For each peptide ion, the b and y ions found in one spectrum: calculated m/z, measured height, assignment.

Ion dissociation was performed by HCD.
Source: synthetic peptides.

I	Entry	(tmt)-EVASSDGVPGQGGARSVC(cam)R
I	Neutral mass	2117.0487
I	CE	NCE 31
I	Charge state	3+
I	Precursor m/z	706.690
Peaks
650.831(100.0)[y13(2+)] 818.409(40.0)[b6] 572.786(20.0)[y11(2+)] 875.431(20.0)[b7] 974.499(20.0)[b8] 880.429(16.0)[y18(2+)]
359.213(12.0)[b1] 830.895(12.0)[y17(2+)] 972.476(12.0)[b18(2+)] 175.119(8.0)[y1] 458.281(8.0)[b2] 529.318(8.0)[b3]
795.376(8.0)[y16(2+)]

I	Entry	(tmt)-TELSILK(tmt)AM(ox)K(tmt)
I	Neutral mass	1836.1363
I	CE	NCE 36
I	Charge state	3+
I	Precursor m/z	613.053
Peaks
622.405(100.0)[b7(2+)] 657.924(75.0)[b8(2+)] 460.260(62.5)[b2] 376.276(50.0)[y1] 660.377(50.0)[b4] 773.461(50.0)[b5]
331.218(37.5)[b1] 573.345(37.5)[b3] 886.545(37.5)[b6] 594.348(25.0)[y3] 1461.875(25.0)[b9] 689.449(18.8)[y8(2+)]
731.441(18.8)[b9(2+)] 523.311(12.5)[y2] 532.849(12.5)[y5(2+)] 632.907(12.5)[y7(2+)] 753.970(12.5)[y9(2+)] 476.307(6.2)[y4(2+)]
589.391(6.2)[y6(2+)]

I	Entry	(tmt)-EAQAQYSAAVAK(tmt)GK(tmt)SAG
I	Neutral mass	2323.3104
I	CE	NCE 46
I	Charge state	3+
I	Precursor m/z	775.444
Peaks
558.308(100.0)[b3] 359.213(90.0)[b1] 430.250(64.0)[b2] 629.346(51.0)[b4] 757.404(49.0)[b5] 648.388(27.0)[y5]
1076.683(9.0)[y7] 1149.574(9.0)[b9] 591.366(8.0)[y4] 1007.500(8.0)[b7] 1078.537(8.0)[b8] 1005.646(6.0)[y6]
538.845(5.0)[y7(2+)] 1246.788(4.0)[y9] 588.379(3.0)[y8(2+)] 623.898(3.0)[y9(2+)] 1175.751(3.0)[y8] 1567.921(3.0)[y12]
1089.628(2.0)[b15(2+)] 1319.679(2.0)[b11] 1404.858(2.0)[y11]

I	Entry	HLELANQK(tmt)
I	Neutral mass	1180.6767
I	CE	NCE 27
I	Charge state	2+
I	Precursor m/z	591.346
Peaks
251.150(100.0)[b2] 931.541(97.0)[y6] 618.377(44.0)[y3] 380.193(40.0)[b3] 689.414(39.0)[y4] 376.276(37.0)[y1]
493.277(37.0)[b4] 802.498(34.0)[y5] 504.334(26.0)[y2] 564.314(19.0)[b5]

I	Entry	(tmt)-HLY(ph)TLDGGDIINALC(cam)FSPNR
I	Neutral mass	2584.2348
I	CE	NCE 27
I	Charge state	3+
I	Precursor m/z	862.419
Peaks
641.289(100.0)[b9(2+)] 846.913(31.0)[b13(2+)] 1078.510(26.0)[y9] 780.346(25.0)[y6] 697.831(20.0)[b10(2+)] 473.247(19.0)[y4]
386.215(18.0)[y3] 893.430(18.0)[y7] 526.754(12.0)[b6(2+)] 620.315(12.0)[y5] 1191.594(12.0)[y10] 811.395(10.0)[b12(2+)]
964.467(10.0)[y8] 1281.571(10.0)[b9] 754.373(7.0)[b11(2+)] 937.475(5.0)[b5] 1052.502(5.0)[b6] 1394.656(5.0)[b10]
412.699(4.0)[b4(2+)] 555.265(4.0)[b7(2+)] 583.776(4.0)[b8(2+)] 723.343(3.0)[b3] 903.455(3.0)[b14(2+)] 1507.740(3.0)[b11]
175.119(2.0)[y1] 367.229(2.0)[b1] 390.677(2.0)[y6(2+)] 469.241(2.0)[b5(2+)] 480.313(2.0)[b2] 596.301(2.0)[y10(2+)]
824.391(2.0)[b4] 362.175(1.0)[b3(2+)] 447.219(1.0)[y7(2+)] 539.759(1.0)[y9(2+)] 983.471(1.0)[b15(2+)] 1166.544(1.0)[b8]
1304.678(1.0)[y11]

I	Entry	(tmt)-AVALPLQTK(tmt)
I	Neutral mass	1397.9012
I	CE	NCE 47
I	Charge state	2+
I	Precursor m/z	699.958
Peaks
471.313(100.0)[b3] 400.276(95.0)[b2] 301.207(87.0)[b1] 584.397(25.0)[b4] 376.276(22.0)[y1] 477.323(19.0)[y2]
815.519(14.0)[y5] 605.382(11.0)[y3] 718.466(4.0)[y4] 794.534(1.0)[b6] 928.603(1.0)[y6]

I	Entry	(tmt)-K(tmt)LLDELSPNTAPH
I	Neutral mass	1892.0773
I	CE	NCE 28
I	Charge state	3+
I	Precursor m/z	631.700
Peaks
253.130(100.0)[y2] 629.395(44.0)[b7(2+)] 820.985(39.0)[b11(2+)] 785.466(28.0)[b10(2+)] 156.077(24.0)[y1] 464.815(19.0)[b4(2+)]
734.942(18.0)[b9(2+)] 585.879(11.0)[b6(2+)] 529.337(8.0)[b5(2+)] 1257.782(6.0)[b7] 324.167(4.0)[y3] 407.302(4.0)[b3(2+)]
350.760(3.0)[b2(2+)] 636.310(3.0)[y6] 1170.750(3.0)[b6] 294.218(2.0)[b1(2+)] 425.214(2.0)[y4] 677.921(2.0)[b8(2+)]
928.623(2.0)[b4] 965.469(2.0)[y9] 723.342(1.0)[y7]

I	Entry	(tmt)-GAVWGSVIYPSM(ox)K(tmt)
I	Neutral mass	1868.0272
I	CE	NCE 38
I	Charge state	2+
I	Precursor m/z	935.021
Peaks
457.297(100.0)[b3] 358.229(98.5)[b2] 886.498(52.9)[b7] 787.430(51.5)[b6] 999.582(45.6)[b8] 376.276(35.3)[y1]
1162.646(30.9)[b9] 707.396(23.5)[y4] 287.192(22.1)[b1] 700.398(22.1)[b5] 870.459(7.4)[y5] 523.311(2.9)[y2]
983.543(2.9)[y6]